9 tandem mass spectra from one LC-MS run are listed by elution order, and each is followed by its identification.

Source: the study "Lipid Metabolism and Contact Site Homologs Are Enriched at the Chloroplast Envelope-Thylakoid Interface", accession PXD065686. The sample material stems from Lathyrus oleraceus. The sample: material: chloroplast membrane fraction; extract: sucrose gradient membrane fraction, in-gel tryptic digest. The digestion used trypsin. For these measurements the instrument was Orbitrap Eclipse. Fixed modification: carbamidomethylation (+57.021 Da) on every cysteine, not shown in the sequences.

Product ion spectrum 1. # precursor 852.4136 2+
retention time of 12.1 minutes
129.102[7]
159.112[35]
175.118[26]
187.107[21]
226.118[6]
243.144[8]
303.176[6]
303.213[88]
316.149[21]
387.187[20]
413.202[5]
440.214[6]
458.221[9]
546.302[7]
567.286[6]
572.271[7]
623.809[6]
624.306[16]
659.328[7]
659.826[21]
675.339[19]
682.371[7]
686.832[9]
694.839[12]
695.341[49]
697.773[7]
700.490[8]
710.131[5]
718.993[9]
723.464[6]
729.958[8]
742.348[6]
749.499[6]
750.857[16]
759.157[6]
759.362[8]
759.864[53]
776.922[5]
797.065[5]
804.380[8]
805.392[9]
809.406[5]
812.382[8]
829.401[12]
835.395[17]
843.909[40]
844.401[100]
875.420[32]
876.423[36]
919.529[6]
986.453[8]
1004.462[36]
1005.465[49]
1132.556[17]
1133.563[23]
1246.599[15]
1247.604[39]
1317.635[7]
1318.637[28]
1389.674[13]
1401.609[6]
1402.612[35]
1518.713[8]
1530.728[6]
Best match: SVEAANKEAEEQDKR
Estimated confidence: 0.99
Chemical formula: C68H114N22O29 | Error: +0.3 ppm | Backbone bonds with an ion: 12 of 14 | Taxon: Pisum sativum | Precursor neutral mass: 1702.813 Da
Explained peaks:
159.112 a2
175.118 y1
187.107 b2
243.144 int. NK
303.213 y2
316.149 b3
387.187 b4
440.214 b5-H2O
458.221 b5
546.302 y4
572.271 b6
623.809 y10 2+
659.328 y11 2+
675.339 y5
694.839 y12 2+
759.362 y13 2+
804.380 y6
812.382 b8-NH3
829.401 b8
875.420 y7
876.423 y7 13C
986.453 y8-H2O
1004.462 y8
1132.556 y9
1133.563 y9 13C
1246.599 y10
1317.635 y11
1401.609 b13

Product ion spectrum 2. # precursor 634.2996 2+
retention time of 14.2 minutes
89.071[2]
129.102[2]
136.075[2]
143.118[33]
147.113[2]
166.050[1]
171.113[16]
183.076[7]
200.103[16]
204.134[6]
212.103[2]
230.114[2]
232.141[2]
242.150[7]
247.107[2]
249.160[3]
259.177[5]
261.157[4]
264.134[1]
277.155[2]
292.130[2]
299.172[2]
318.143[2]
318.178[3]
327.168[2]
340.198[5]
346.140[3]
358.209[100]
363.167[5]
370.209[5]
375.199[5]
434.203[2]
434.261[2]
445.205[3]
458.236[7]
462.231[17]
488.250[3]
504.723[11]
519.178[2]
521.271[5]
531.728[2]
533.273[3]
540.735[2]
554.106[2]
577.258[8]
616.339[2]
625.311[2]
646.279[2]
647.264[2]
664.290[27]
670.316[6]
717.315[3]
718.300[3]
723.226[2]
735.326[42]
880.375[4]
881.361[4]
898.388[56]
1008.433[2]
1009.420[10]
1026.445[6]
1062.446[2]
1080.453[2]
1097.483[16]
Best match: AVAQYASDSGNGK
Estimated confidence: 0.99
Chemical formula: C52H82N16O21 | Error: +0.5 ppm | Backbone bonds with an ion: 11 of 12 | Taxon: Pisum sativum | Precursor neutral mass: 1266.585 Da
Explained peaks:
129.102 y1-H2O
136.075 imm Y
143.118 a2
147.113 y1
171.113 b2
200.103 int. AQ
204.134 y2
242.150 b3
264.134 int. QY-CO
292.130 int. QY
299.172 int. VAQ
318.178 y3
363.167 int. AQY
370.209 b4
375.199 y4
434.203 int. AQYA
445.205 y5-NH3
462.231 y5
504.723 y10-H2O 2+
533.273 b5
540.735 y11-NH3 2+
577.258 y6
646.279 y7-H2O
647.264 y7-NH3
664.290 y7
717.315 y8-H2O
718.300 y8-NH3
735.326 y8
880.375 y9-H2O
881.361 y9-NH3
898.388 y9
1008.433 y10-H2O
1009.420 y10-NH3
1026.445 y10
1080.453 y11-NH3
1097.483 y11

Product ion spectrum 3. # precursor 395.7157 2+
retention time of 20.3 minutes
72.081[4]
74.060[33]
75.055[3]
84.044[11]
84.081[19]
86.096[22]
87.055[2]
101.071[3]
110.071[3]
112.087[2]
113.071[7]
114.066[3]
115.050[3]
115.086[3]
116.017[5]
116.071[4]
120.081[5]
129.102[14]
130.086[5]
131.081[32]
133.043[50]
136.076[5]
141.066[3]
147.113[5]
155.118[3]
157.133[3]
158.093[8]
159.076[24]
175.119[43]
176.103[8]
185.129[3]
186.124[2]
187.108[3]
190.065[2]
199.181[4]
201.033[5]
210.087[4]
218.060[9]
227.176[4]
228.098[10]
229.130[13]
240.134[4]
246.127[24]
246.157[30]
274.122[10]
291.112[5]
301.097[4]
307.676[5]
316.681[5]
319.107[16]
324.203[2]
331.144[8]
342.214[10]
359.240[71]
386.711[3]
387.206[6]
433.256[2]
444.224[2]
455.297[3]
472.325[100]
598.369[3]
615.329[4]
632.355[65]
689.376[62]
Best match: TGCLLAR
Estimated confidence: 0.99
Chemical formula: C32H59N11O10S | Error: +0.2 ppm | Backbone bonds with an ion: 6 of 6 | Taxon: Pisum sativum | Precursor neutral mass: 789.417 Da
Explained peaks:
74.060 a1
86.096 imm L/I
112.087 imm R-NH3
131.081 a2
133.043 imm C(cam)
141.066 b2-H2O
157.133 int. LA-CO
158.093 y1-NH3
159.076 b2
175.119 y1
185.129 int. LA
190.065 int. GC-CO
199.181 int. LL-CO
218.060 int. GC
227.176 int. LL
229.130 y2-NH3
246.127 int. CL-CO
246.157 y2
274.122 int. CL
291.112 a3
301.097 b3-H2O
316.681 y5 2+
319.107 b3
331.144 int. GCL
342.214 y3-NH3
359.240 y3
386.711 precursor-H2O 2+
387.206 precursor-NH3 2+
455.297 y4-NH3
472.325 y4
615.329 y5-NH3
632.355 y5
689.376 y6

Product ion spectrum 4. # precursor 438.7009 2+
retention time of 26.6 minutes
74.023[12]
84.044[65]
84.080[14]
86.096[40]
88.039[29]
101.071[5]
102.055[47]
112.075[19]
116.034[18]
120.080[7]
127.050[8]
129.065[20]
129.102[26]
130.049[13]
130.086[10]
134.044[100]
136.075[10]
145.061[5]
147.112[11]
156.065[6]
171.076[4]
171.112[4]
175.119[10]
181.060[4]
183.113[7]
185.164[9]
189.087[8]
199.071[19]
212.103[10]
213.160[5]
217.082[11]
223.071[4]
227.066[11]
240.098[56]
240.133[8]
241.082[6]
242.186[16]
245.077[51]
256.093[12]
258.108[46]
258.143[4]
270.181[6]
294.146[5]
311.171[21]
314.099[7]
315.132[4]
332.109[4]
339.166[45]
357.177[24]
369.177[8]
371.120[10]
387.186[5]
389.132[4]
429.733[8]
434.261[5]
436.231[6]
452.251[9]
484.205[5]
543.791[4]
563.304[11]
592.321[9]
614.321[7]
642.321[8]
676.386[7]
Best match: EQVLGSED
Estimated confidence: 0.95
Chemical formula: C35H57N9O17 | Error: +0.0 ppm | Backbone bonds with an ion: 4 of 7 | Taxon: Pisum sativum | Precursor neutral mass: 875.387 Da
Explained peaks:
84.044 imm E-H2O
86.096 imm L/I
88.039 imm D
101.071 imm Q
102.055 a1
116.034 y1-H2O
127.050 int. GS-H2O
134.044 y1
145.061 int. GS
171.112 int. LG
185.164 int. VL-CO
189.087 int. SE-CO
199.071 int. SE-H2O
213.160 int. VL
217.082 int. SE
240.098 b2-H2O
240.133 int. LGS-H2O
241.082 b2-NH3
245.077 y2-H2O
258.108 b2
258.143 int. LGS
270.181 int. VLG
332.109 y3-H2O
339.166 b3-H2O
357.177 b3
387.186 int. LGSE
389.132 y4-H2O
452.251 b4-H2O
614.321 b6

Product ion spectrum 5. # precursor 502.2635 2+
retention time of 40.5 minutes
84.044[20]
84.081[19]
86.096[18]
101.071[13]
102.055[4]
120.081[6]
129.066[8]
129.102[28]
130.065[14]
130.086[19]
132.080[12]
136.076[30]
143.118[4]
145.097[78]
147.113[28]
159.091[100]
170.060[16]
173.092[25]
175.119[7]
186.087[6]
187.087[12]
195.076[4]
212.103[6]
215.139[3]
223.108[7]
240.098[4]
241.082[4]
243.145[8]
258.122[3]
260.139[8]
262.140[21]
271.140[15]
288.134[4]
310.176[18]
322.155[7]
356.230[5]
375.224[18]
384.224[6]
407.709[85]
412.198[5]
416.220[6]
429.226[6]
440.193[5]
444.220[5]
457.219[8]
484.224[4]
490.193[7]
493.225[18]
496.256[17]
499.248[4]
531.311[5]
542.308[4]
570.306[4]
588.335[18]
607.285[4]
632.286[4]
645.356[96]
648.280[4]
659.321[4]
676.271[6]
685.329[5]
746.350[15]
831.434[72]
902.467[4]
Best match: TAWGGGVIDK
Estimated confidence: 0.99
Chemical formula: C45H70N12O14 | Error: -1.0 ppm | Backbone bonds with an ion: 8 of 9 | Taxon: Pisum sativum | Precursor neutral mass: 1002.512 Da
Explained peaks:
84.081 imm K-NH3
86.096 imm L/I
129.102 y1-H2O
130.086 y1-NH3
145.097 a2
147.113 y1
159.091 imm W
173.092 b2
258.122 int. AW
262.140 y2
271.140 int. GGGV
375.224 y3
407.709 y8-NH3 2+
416.220 y8 2+
531.311 y5
588.335 y6
645.356 y7
831.434 y8
902.467 y9

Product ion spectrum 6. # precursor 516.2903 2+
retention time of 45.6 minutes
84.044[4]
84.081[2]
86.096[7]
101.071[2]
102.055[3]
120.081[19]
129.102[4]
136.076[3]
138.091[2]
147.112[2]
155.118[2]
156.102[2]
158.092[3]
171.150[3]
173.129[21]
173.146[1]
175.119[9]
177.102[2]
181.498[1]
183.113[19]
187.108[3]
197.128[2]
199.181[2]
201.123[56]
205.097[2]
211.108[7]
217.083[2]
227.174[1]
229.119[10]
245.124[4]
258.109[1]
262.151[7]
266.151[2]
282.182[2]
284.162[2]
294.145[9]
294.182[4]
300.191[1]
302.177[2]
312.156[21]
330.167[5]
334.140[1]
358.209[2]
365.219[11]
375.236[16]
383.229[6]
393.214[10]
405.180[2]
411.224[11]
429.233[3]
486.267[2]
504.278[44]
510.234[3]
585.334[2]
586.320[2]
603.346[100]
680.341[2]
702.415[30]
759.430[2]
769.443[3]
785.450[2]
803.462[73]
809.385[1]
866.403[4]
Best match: EVTVVELSR
Estimated confidence: 0.99
Chemical formula: C44H78N12O16 | Error: +0.2 ppm | Backbone bonds with an ion: 7 of 8 | Taxon: Pisum sativum | Precursor neutral mass: 1030.566 Da
Explained peaks:
84.044 imm E-H2O
86.096 imm L/I
102.055 a1
158.092 y1-NH3
175.119 y1
201.123 a2
211.108 b2-H2O
229.119 b2
245.124 y2-NH3
262.151 y2
282.182 int. VTV-H2O
300.191 int. VTV
302.177 y5 2+
312.156 b3-H2O
330.167 b3
358.209 y3-NH3
375.236 y3
411.224 b4-H2O
429.233 b4
486.267 y4-H2O
504.278 y4
585.334 y5-H2O
586.320 y5-NH3
603.346 y5
702.415 y6
785.450 y7-H2O
803.462 y7

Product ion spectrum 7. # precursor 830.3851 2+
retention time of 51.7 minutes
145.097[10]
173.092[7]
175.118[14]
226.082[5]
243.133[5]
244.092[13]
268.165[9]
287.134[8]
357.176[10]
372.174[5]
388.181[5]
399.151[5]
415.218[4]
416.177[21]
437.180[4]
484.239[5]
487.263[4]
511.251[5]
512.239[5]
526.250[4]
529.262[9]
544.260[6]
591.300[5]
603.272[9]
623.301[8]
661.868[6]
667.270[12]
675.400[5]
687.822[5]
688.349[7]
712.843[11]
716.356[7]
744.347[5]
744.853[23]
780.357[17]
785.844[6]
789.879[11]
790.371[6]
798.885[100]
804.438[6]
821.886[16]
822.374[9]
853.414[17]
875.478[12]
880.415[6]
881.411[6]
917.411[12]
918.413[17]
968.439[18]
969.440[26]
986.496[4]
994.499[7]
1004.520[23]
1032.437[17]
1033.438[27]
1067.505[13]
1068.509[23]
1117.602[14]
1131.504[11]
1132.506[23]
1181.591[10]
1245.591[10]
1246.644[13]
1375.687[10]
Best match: TANELVDHLTEM(ox)DR
Estimated confidence: 0.99
Chemical formula: C67H110N20O27S | Error: -0.8 ppm | Backbone bonds with an ion: 10 of 13 | Taxon: Pisum sativum | Precursor neutral mass: 1658.756 Da
Explained peaks:
145.097 a2
173.092 b2
175.118 y1
287.134 b3
357.176 int. NEL
388.181 a4
399.151 b4-NH3
416.177 b4
437.180 y3
511.251 b5-H2O
512.239 b5-NH3
529.262 b5
603.272 y5-CH4SO
667.270 y5
716.356 y6-CH4SO
744.347 y12 2+
780.357 y6
853.414 y7-CH4SO
880.415 b8
881.411 b8 13C
917.411 y7
968.439 y8-CH4SO
1032.437 y8
1067.505 y9-CH4SO
1131.504 y9

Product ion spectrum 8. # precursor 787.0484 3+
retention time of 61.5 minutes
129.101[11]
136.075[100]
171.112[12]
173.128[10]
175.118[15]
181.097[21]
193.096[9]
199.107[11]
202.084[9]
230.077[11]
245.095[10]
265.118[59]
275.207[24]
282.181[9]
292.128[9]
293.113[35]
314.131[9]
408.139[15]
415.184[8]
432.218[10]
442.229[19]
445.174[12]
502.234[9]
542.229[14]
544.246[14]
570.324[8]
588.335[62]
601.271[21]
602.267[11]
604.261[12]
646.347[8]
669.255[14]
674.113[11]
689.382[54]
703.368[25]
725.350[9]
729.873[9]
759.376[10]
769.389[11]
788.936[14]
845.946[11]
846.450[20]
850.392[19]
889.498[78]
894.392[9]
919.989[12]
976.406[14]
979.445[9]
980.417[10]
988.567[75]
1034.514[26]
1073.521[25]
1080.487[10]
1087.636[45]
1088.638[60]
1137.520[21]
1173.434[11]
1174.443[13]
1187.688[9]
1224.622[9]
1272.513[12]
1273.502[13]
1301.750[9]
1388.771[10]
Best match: YEDNFDSTSNVVVTVTPTDKK
Estimated confidence: 0.99
Chemical formula: C102H159N25O39 | Error: +0.3 ppm | Backbone bonds with an ion: 10 of 20 | Taxon: Pisum sativum | Precursor neutral mass: 2358.123 Da
Explained peaks:
129.101 y1-H2O
136.075 imm Y
171.112 int. TP-CO
181.097 int. TP-H2O
199.107 int. TP
202.084 int. SN
230.077 int. DN
265.118 a2
275.207 y2
293.113 b2
408.139 b3
415.184 int. TPTD
442.229 int. PTDK
570.324 y5-H2O
588.335 y5
669.255 b5
689.382 y6
845.946 y16 2+
846.450 y16 2+ 13C
889.498 y8
988.567 y9
1087.636 y10
1088.638 y10 13C
1173.434 b10
1174.443 b10 13C

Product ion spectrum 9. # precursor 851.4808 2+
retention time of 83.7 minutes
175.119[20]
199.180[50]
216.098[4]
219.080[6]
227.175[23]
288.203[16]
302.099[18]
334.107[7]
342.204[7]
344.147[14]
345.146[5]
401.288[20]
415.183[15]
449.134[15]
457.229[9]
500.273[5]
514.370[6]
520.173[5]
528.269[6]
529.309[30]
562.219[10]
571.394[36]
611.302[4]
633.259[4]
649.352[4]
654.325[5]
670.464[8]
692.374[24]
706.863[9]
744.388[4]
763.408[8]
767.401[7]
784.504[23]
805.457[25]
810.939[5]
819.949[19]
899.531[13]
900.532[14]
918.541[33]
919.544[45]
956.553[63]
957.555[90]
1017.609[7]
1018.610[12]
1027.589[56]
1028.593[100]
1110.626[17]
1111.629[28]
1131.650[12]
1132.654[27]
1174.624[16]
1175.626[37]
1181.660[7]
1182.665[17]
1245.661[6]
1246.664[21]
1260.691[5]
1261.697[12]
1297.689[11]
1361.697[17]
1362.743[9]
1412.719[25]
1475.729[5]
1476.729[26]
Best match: LLNTENVILYPVSAR
Estimated confidence: 0.99
Chemical formula: C77H128N20O23 | Error: +0.5 ppm | Backbone bonds with an ion: 9 of 14 | Taxon: Pisum sativum | Precursor neutral mass: 1700.947 Da
Explained peaks:
175.119 y1
199.180 a2
227.175 b2
529.309 y5
692.374 y6
805.457 y7
900.532 y8-H2O
918.541 y8
1017.609 y9
1131.650 y10
1260.691 y11